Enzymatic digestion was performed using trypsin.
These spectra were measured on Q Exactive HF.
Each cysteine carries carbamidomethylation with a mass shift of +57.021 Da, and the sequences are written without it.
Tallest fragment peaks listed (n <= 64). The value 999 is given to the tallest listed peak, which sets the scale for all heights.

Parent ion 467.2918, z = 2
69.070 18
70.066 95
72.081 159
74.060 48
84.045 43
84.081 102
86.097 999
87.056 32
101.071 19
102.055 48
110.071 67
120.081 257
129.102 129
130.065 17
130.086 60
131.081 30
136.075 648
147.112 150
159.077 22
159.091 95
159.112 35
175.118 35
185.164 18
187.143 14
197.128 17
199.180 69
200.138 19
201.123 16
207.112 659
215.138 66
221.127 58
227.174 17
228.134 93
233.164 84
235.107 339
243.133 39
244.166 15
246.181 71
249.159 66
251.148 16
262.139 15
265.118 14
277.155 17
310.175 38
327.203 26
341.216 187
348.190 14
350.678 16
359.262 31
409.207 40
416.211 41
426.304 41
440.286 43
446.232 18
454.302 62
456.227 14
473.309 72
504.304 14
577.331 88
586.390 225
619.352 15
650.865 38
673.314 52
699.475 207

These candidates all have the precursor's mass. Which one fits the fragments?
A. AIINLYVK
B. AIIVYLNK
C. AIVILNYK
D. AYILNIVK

D, AYILNIVK.

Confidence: 0.99
Matched peaks: y1 = 147.112; y2 = 246.181; y3 = 359.262; y4 = 473.309; y5 = 586.390; y6 = 699.475; b2 = 235.107; b3 = 348.190; y1-H2O = 129.102; y1-NH3 = 130.086; a2 = 207.112; internal-IL-CO = 199.180; internal-LN-CO = 200.138; internal-IL = 227.174; internal-LN = 228.134; internal-YI-CO = 249.159; internal-YI = 277.155; internal-NIV = 327.203; internal-ILN = 341.216; internal-LNIV = 440.286; internal-ILNI = 454.302; Imm-V = 72.081; Imm-K-NH3 = 84.081; Imm-L/I = 86.097; Imm-N = 87.056; Imm-Y = 136.075